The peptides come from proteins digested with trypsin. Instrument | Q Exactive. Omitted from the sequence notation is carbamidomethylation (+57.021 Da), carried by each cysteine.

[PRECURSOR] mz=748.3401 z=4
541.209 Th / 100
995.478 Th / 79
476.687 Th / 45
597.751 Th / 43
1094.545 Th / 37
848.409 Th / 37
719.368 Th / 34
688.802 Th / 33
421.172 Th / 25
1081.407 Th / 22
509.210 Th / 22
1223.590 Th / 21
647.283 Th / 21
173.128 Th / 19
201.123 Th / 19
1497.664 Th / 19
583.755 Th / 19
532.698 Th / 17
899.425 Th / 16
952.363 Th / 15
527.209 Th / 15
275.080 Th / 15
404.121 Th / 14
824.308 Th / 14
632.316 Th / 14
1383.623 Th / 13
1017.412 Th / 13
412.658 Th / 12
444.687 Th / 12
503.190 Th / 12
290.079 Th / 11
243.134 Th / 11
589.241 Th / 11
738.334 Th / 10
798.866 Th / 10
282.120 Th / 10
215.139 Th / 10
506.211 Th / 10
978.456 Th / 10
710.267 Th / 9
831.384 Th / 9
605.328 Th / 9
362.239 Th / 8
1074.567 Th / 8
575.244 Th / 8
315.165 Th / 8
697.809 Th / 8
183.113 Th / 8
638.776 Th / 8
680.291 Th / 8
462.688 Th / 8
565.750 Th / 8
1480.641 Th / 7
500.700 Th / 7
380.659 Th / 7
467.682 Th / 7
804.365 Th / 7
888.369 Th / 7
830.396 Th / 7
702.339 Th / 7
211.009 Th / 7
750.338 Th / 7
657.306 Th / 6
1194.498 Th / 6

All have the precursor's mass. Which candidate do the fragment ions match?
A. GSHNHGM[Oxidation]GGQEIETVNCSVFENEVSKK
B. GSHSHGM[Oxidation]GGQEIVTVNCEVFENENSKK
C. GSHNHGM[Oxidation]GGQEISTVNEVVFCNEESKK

GSHSHGM[Oxidation]GGQEIVTVNCEVFENENSKK, option B. b and y ions matched to peaks: 3 for A, 24 for B and 3 for C.

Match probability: 0.99
Fragment assignments:
173.128 internal VT-CO
183.113 internal VT-H2O
201.123 internal VT
215.139 internal EI-CO
243.134 internal EI
275.080 internal NC
282.120 b3
290.079 internal CE
315.165 internal TVN
362.239 y3
404.121 internal NCE
412.658 b9^2+
467.682 b10-H2O^2+
476.687 b10^2+
503.190 internal VNCE
506.211 b5
532.698 b11-NH3^2+
541.209 b11^2+
589.241 b12-NH3^2+
597.751 b12^2+
605.328 y5
638.776 b13-NH3^2+
647.283 b13^2+
688.802 b14-H2O^2+
697.809 b14^2+
702.339 y6-NH3
710.267 b7
719.368 y6
738.334 b15-H2O^2+
798.866 y13^2+
804.365 b16^2+
824.308 b9
830.396 y7-H2O
831.384 y7-NH3
848.409 y7
888.369 b10-CH4SO
952.363 b10
995.478 y8
1017.412 b11-CH4SO
1081.407 b11
1094.545 y9
1194.498 b12
1223.590 y10
1383.623 y11
1480.641 y12-NH3
1497.664 y12